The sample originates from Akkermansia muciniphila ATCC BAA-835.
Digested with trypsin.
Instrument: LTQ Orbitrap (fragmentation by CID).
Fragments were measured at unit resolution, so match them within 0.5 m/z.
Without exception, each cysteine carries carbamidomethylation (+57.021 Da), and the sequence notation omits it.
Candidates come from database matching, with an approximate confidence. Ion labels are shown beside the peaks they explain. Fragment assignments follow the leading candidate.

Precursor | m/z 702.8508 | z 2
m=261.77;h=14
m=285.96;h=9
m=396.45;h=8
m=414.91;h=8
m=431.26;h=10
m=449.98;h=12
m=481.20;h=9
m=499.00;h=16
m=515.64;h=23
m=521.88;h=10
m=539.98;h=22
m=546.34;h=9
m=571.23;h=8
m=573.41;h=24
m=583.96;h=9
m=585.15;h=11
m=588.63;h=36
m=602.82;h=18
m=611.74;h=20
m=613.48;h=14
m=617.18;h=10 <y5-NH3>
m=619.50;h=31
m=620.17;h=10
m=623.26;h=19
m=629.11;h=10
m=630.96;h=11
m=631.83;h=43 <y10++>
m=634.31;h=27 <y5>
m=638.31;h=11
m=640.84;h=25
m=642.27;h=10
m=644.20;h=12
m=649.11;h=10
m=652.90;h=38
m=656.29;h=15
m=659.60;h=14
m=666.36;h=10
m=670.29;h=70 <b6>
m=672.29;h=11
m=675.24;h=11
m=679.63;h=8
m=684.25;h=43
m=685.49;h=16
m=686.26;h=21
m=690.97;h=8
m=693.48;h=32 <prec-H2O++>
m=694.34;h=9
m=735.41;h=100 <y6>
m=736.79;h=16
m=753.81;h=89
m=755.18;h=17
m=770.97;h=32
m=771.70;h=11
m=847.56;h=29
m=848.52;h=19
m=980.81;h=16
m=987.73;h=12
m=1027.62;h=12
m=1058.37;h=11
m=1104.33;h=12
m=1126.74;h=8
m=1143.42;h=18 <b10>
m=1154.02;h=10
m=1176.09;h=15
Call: AAWNNITPQFDK, 90%
Modified residues: none | Precursor error: +2.6 ppm | Intensity explained: 24% | Bond coverage: 4 of 11 | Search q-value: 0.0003